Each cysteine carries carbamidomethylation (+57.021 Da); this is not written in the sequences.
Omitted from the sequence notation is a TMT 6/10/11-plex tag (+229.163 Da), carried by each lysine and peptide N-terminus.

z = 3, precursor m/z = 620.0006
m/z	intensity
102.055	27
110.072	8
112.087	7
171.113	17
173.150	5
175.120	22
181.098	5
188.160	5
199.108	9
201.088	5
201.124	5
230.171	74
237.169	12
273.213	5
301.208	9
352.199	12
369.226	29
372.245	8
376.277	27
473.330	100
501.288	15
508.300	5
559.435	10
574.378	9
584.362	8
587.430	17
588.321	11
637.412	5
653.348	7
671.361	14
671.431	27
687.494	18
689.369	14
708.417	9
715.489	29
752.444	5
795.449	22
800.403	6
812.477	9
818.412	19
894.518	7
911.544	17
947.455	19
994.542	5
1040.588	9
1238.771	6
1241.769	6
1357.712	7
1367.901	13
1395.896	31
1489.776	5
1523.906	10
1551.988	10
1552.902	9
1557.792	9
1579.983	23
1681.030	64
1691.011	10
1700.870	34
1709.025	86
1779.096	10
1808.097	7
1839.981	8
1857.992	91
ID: AAESTEEVSSLRPPR (confident, 99%)
Mods: only the fixed ones
Monoisotopic mass: 1856.9795 Da
Intensity explained: 42%
Bonds covered: 10 of 14
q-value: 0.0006
Organism: Homo sapiens
Measured neutral mass: 1856.980 Da
Order taken from the database: S9-R12
Interpreted peaks:
  102.055 immonium E
  112.087 immonium R-NH3
  175.120 y1
  230.171 cleaved tag
  273.213 a1
  301.208 b1
  352.199 y3-NH3
  369.226 y3
  372.245 b2
  501.288 b3
  508.300 y4-NH3
  588.321 b4
  671.361 b5-H2O
  689.369 b5
  708.417 y6-NH3
  795.449 y7-NH3
  800.403 b6-H2O
  812.477 y7
  818.412 b6
  894.518 y8-NH3
  911.544 y8
  947.455 b7
  1040.588 y9
  1357.712 y12
  1489.776 b12
  1557.792 y14
  1857.992 parent

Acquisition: The sample material stems from Homo sapiens. The sample: strain: iPSC line with NKX2-1 GFP and SFTPC tdTomato reporters; material: iPSC-derived alveolar epithelial type 2 cells; genotype: doxycycline-inducible KRAS G12D in AAVS1; extract: whole proteome; tmt mix: doxycycline vs vehicle. The enzyme used for digestion was trypsin. For these measurements the instrument was Q Exactive HF-X. These are deconvoluted peaks, so an ion of higher charge, the precursor included, can appear at its 1+ m/z.